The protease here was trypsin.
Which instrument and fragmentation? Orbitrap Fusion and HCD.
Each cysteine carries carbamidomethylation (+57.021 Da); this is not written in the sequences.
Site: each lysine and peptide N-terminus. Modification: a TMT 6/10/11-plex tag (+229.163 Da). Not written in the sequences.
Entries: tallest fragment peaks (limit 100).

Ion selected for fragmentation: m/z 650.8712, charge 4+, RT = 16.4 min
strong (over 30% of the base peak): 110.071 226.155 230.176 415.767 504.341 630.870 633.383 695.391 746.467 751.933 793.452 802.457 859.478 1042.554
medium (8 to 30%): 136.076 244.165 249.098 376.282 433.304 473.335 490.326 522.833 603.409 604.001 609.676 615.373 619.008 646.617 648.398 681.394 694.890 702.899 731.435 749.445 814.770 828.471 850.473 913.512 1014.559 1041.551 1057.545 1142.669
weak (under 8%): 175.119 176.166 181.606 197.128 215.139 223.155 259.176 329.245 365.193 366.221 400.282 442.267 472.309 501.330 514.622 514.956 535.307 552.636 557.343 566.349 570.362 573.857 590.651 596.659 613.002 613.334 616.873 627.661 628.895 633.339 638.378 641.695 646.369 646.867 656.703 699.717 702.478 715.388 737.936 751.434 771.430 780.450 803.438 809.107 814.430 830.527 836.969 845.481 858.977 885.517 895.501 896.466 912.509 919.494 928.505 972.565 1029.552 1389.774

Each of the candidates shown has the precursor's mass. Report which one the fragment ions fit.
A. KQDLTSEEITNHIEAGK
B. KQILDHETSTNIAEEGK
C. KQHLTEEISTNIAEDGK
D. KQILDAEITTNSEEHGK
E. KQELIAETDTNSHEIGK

A - KQDLTSEEITNHIEAGK.

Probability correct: 99%
What each peak is:
376.282 y1
433.304 y2
504.341 y3
633.383 y4
746.467 y5
442.267 y6(2+)
830.527 b3
415.767 b3(2+)
472.309 b4(2+)
522.833 b5(2+)
566.349 b6(2+)
630.870 b7(2+)
1389.774 b8
695.391 b8(2+)
751.933 b9(2+)
802.457 b10(2+)
859.478 b11(2+)
619.008 b12(3+)
656.703 b13(3+)
699.717 b14(3+)
615.373 y4-H2O
557.343 b6-H2O(2+)
793.452 b10-H2O(2+)
850.473 b11-H2O(2+)
919.494 b12-NH3(2+)
646.369 precursor-H2O(4+)
646.617 precursor-NH3(4+)
197.128 internal-LT-H2O
215.139 internal-LT
110.071 imm H
646.867 precursor-NH3(4+) iso1